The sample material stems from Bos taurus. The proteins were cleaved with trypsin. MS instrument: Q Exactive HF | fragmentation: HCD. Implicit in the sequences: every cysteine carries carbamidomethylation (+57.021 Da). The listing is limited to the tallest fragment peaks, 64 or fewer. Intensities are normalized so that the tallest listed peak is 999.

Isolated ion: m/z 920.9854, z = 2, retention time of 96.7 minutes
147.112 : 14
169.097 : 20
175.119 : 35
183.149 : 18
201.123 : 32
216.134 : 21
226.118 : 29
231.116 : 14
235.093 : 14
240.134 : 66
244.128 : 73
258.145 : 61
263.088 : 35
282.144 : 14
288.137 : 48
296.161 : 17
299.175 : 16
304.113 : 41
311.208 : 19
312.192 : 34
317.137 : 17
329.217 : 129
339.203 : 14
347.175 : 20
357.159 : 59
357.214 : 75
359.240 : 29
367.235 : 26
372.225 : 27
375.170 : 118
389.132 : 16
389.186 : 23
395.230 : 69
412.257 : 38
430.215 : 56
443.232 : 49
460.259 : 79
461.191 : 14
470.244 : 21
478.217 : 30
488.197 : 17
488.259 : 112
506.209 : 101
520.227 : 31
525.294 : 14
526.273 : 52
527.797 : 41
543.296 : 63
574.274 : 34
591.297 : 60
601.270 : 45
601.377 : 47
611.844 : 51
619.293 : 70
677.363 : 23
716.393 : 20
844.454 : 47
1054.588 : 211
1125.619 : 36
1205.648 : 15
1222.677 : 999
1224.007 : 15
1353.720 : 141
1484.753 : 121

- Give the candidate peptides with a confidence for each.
  1. LSGVMMPAPIQDLEALR: confident

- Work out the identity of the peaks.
  169.097 -> int(PA); 175.119 -> y1; 201.123 -> b2; 226.118 -> int(SGV-H2O); 231.116 -> int(VM); 235.093 -> int(MM-CO); 240.134 -> b3-H2O; 244.128 -> int(SGV); 258.145 -> b3; 263.088 -> int(MM); 288.137 -> int(GVM); 329.217 -> a4; 339.203 -> b4-H2O; 357.214 -> b4; 359.240 -> y3; 375.170 -> int(SGVM); 460.259 -> a5; 470.244 -> b5-H2O; 488.259 -> b5; 527.797 -> y9 2+; 591.297 -> a6; 611.844 -> y11 2+; 619.293 -> b6; 677.363 -> y12 2+; 716.393 -> y6; 844.454 -> y7; 1054.588 -> y9; 1125.619 -> y10; 1205.648 -> y11-NH3; 1222.677 -> y11; 1353.720 -> y12; 1484.753 -> y13

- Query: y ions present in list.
  y1, y3, y6, y7, y9, y10, y11, y12 and y13.

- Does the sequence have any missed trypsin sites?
  The peptide contains none.

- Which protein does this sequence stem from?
  Ataxin-10 (ATXN10, Q2TBW0), residues 11 to 27.